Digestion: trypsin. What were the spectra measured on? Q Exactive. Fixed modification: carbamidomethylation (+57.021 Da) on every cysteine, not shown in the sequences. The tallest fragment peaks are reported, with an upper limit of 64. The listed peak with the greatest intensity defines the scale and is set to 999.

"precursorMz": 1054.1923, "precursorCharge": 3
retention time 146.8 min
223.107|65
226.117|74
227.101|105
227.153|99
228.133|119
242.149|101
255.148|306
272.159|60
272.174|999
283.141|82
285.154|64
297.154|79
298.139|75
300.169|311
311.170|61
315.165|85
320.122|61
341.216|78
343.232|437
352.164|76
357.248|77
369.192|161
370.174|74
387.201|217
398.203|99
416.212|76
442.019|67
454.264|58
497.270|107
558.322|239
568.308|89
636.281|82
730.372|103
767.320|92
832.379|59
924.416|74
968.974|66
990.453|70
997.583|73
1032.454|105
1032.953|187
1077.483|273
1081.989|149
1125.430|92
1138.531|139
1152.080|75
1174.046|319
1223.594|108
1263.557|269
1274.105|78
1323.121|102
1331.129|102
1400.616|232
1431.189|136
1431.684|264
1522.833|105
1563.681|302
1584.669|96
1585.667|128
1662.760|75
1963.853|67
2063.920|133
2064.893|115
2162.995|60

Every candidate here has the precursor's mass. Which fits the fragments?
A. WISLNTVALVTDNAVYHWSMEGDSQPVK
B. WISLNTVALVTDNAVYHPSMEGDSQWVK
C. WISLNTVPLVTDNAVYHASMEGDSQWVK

A.

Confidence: 90%
Matched peaks:
a2 272.174
y3 343.232
y21++ 1174.046
b2 300.169
y13 1563.681
y10 1077.483
y11 1263.557
y26++ isotope 1431.684
y5 558.322
y12 1400.616
b3 387.201
y18++ isotope 1032.953
b3-H2O 369.192
y19++ 1081.989
y20++ 1138.531
y26++ 1431.189
y18 2063.920
int(LN) 228.133
y22++ 1223.594
y18++ 1032.454
y7 730.372
y24++ 1331.129
int(SLN) 315.165
int(SLN-H2O) 297.154
y23++ 1274.105
int(SLNT) 416.212
y14 1662.760
y16++ 924.416
int(QP) 226.117
y9 990.453
int(NAV) 285.154
int(TVA) 272.159
y4-NH3 454.264